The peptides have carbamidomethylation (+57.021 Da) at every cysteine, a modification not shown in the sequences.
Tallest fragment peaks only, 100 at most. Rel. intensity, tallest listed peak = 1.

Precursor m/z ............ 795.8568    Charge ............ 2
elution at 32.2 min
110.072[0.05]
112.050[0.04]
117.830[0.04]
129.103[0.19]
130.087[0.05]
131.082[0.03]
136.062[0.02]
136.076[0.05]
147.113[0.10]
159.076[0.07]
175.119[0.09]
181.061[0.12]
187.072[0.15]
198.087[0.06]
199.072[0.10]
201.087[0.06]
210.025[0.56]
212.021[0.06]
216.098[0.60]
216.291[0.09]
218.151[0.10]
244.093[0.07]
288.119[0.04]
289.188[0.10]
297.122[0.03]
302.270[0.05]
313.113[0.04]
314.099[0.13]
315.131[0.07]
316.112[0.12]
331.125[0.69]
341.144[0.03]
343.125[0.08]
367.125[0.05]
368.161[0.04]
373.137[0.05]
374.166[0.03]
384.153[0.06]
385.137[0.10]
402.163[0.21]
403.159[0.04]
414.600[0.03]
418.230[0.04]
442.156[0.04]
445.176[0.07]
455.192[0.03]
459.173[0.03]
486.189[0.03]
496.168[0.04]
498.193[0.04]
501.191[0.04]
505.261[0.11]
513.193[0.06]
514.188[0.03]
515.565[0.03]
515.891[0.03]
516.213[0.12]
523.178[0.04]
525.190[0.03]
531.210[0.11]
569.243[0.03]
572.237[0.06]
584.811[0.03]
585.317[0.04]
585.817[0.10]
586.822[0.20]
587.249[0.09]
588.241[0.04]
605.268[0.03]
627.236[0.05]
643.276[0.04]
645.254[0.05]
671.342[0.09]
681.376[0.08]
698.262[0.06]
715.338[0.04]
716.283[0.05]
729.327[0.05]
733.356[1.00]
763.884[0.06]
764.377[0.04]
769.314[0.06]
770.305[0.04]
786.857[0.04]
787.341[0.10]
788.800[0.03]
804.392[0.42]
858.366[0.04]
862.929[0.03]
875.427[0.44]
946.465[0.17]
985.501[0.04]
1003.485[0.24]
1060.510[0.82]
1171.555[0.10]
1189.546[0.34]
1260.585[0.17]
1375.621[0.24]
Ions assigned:
147.113 → y1 +K
218.151 → y2 +A
289.188 → y3 +A
418.230 → y4 +E
505.261 → y5 +S
733.356 → y7 +PM
804.392 → y8 +A
875.427 → y9 +A
946.465 → y10 +A
1003.485 → y11 +G
1060.510 → y12 +G
1189.546 → y13 +E
1260.585 → y14 +A
1375.621 → y15 +D
216.098 → b2 +SQ
331.125 → b3 +D
402.163 → b4 +A
531.210 → b5 +E
645.254 → b7 +GG
716.283 → b8 +A
858.366 → b10 +AA
129.103 → y1-H2O
130.087 → y1-NH3
715.338 → y7-H2O
1171.555 → y13-H2O
198.087 → b2-H2O
199.072 → b2-NH3
313.113 → b3-H2O
314.099 → b3-NH3
384.153 → b4-H2O
385.137 → b4-NH3
513.193 → b5-H2O
514.188 → b5-NH3
627.236 → b7-H2O
769.314 → b9-H2O
770.305 → b9-NH3
374.166 → a4
786.857 → precursor-H2O++
787.341 → precursor-NH3++
159.076 → internal DA-CO
187.072 → internal DA
201.087 → internal AE
244.093 → internal QD
288.119 → internal SEA
315.131 → internal QDA
316.112 → internal DAE
373.137 → internal DAEG
445.176 → internal PMSE
516.213 → internal PMSEA
587.249 → internal PMSEAA
Matches: {"SQDAEGGAAAPMSEAAK": 0.99}
Modifications: none; Calculated monoisotopic mass: 1589.6992 Da; Error: -0.1 ppm; Bonds covered: 14 of 16; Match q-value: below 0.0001; Source protein: Plastid lipid-associated protein/fibrillin conserved domain-containing protein (Esi_0044_0134, D8LNG8); Location: 231-247; Protein's organism: Ectocarpus siliculosus; Measured neutral mass: 1589.699 Da

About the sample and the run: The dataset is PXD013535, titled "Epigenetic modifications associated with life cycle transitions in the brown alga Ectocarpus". The material is from Ectocarpus siliculosus. Experimental condition: strain: Ec32; material: histones from isolated nuclei; extract: acid-extracted histones, SDS-PAGE gel band, protease digest. enzyme=trypsin. Instrument: Q Exactive HF-X (fragmentation by HCD).